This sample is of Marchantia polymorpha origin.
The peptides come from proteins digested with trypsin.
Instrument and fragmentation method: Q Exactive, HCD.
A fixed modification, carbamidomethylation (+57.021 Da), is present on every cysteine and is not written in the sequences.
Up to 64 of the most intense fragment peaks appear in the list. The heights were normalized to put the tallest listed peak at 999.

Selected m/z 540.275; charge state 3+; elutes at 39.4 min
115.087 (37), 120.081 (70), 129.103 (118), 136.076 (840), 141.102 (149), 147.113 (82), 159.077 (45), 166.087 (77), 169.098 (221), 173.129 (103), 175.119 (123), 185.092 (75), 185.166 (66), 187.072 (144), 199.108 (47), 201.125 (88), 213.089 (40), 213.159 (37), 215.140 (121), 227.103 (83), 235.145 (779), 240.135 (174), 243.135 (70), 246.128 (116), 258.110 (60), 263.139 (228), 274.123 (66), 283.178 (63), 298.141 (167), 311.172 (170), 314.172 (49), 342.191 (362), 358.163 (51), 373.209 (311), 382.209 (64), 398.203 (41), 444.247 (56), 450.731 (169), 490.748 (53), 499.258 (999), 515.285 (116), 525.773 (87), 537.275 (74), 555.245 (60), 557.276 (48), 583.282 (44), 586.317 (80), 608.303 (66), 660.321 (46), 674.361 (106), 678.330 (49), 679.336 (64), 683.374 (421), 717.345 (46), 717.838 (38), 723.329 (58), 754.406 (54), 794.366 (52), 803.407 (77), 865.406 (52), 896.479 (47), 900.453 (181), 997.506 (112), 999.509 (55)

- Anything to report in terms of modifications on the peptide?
  No reportable modification.

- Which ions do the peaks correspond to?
  m/z 147.113: y1
m/z 373.209: y3
m/z 444.247: y4
m/z 515.285: y5
m/z 586.317: y6
m/z 683.374: y7
m/z 342.191: y7²⁺
m/z 754.406: y8
m/z 896.479: y10
m/z 187.072: b2
m/z 258.110: b3
m/z 555.245: b6
m/z 723.329: b8
m/z 794.366: b9
m/z 865.406: b10
m/z 129.103: y1-H2O
m/z 159.077: a2
m/z 240.135: int APA
m/z 298.141: int PAE
m/z 311.172: int PAAA
m/z 382.209: int PAAAA

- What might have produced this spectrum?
  ADAPAEPAAAAPAAAPEK 0.99

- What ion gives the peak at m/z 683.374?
  The peak at m/z 683.374 comes from y7, that is, the last 7 residues (PAAAPEK), charge 1+.

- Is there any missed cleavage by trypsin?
  No, none.

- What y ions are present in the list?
  y1, y3, y4, y5, y6, y7, y8 and y10.